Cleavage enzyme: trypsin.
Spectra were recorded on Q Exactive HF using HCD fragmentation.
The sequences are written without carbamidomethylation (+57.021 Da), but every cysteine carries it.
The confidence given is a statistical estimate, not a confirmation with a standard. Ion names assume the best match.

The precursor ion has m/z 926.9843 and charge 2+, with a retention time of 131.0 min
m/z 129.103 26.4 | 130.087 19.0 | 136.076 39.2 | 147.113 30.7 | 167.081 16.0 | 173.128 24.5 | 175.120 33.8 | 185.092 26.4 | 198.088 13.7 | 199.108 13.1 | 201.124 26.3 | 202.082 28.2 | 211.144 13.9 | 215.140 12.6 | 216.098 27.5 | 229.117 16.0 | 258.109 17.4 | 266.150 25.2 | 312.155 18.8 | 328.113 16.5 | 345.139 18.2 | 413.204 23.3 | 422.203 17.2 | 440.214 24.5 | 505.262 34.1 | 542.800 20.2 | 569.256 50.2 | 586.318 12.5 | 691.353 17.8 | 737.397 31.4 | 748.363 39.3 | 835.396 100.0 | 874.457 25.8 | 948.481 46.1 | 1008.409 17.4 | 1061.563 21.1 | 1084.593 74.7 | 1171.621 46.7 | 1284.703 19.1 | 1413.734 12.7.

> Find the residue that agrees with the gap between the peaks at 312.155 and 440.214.
Observed difference: 128.059. Matching residue: glutamine (Q). Residue mass: 128.059.

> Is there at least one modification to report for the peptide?
Yes - cyclisation to pyroglutamate on the N-terminus.

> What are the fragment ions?
175.120	y1 +R
737.397	y6
874.457	y7 +H
1084.593	y9 +PL
542.800	y9^2
1171.621	y10 +S
586.318	y10^2
1284.703	y11 +L
1413.734	y12 +E
312.155	b3 +[Gln->pyro-Glu]-QLS
440.214	b4 +Q
569.256	b5 +E
422.203	b4-H2O
345.139	int(SQE)
136.076	imm. Y

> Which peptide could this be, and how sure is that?
[Gln->pyro-Glu]-QLSQELSPLHSYAIQR
Estimated probability: 0.99

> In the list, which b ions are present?
b3, b4 and b5.

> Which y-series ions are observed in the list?
y1, y6, y7, y9, y10, y11 and y12.